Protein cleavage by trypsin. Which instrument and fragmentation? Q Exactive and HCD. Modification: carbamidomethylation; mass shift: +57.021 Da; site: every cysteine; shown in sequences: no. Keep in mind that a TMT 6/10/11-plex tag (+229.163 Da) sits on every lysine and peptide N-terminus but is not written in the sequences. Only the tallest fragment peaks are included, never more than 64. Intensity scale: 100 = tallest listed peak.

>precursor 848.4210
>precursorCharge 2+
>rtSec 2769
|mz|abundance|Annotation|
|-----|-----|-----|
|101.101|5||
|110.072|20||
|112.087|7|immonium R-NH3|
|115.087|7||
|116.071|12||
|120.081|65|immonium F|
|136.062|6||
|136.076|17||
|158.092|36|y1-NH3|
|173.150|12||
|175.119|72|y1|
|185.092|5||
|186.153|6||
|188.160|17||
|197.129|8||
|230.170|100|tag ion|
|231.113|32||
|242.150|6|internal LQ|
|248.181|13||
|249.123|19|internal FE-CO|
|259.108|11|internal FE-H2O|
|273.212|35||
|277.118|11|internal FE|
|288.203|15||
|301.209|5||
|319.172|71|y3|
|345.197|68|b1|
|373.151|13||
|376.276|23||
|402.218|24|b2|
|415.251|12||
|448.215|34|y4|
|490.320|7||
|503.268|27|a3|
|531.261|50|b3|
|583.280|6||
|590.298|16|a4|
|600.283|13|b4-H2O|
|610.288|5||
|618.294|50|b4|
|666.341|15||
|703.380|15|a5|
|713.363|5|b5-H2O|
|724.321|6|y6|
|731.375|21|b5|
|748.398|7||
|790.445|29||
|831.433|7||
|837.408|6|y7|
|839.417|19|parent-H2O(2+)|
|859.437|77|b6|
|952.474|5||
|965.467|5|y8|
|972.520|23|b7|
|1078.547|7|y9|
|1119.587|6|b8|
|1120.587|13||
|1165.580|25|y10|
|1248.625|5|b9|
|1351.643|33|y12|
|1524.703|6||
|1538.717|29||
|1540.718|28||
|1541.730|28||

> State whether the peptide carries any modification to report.
No, none.

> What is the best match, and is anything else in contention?
1) DGESLQLFEEGSR - 99%

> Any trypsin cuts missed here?
None were missed.

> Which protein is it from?
Phenylalanine--tRNA ligase, mitochondrial (Fars2, Q99M01), residues 211 to 223.